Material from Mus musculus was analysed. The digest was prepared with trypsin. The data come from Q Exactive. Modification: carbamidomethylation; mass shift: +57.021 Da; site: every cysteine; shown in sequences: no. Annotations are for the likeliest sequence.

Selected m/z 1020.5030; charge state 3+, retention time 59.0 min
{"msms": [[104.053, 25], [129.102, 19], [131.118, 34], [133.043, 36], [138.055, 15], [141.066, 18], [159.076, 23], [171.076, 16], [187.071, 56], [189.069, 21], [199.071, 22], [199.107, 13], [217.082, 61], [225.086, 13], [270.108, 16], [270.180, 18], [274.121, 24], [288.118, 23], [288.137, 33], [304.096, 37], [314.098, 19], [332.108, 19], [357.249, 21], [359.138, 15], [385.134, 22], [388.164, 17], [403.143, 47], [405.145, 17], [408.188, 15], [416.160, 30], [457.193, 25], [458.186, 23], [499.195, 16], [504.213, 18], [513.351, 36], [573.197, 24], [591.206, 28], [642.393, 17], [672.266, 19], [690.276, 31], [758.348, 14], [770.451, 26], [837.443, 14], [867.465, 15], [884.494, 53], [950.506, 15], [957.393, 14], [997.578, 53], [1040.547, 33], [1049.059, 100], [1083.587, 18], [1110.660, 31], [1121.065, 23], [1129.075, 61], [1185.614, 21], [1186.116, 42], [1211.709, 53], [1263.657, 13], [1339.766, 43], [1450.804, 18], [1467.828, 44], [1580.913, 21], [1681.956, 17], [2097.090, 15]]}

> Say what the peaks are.
357.249: y3; 513.351: y4; 642.393: y5; 770.451: y6; 884.494: y7; 997.578: y8; 1110.660: y9; 1211.709: y10; 1339.766: y11; 1467.828: y12; 1580.913: y13; 1681.956: y14; 1049.059: y18++; 1129.075: y19++; 1185.614: y20++; 1263.657: y22++; 187.071: b2; 288.118: b3; 403.143: b4; 591.206: b6; 690.276: b7; 129.102: y1-H2O; 867.465: y7-NH3; 1450.804: y12-NH3; 1040.547: y18-NH3++; 270.108: b3-H2O; 385.134: b4-H2O; 573.197: b6-H2O; 672.266: b7-H2O; 159.076: a2; 189.069: internal MG; 199.071: internal DT-H2O; 199.107: internal PT; 217.082: internal DT; 270.180: internal GVL; 274.121: internal LC; 288.137: internal MGV; 304.096: internal DMG; 314.098: internal DTD-H2O; 332.108: internal DTD; 359.138: internal CPT; 405.145: internal TDMG; 416.160: internal CPTG; 104.053: immonium M; 133.043: immonium C(cam); 1186.116: y20++ 13C

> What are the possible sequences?
ADTDMGVLCPTGCTLQQTLLNQERPIK
Probability: 99%
Alternative assignments: n/a

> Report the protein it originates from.
Fibrinogen beta chain (Fgb, Q8K0E8), residues 88 to 114.

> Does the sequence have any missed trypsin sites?
Count: 0.

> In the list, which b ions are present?
b2, b3, b4, b6 and b7.

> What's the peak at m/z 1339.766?
The ion at m/z 1339.766 is y11, corresponding to the last 11 residues (QTLLNQERPIK), charge 1+.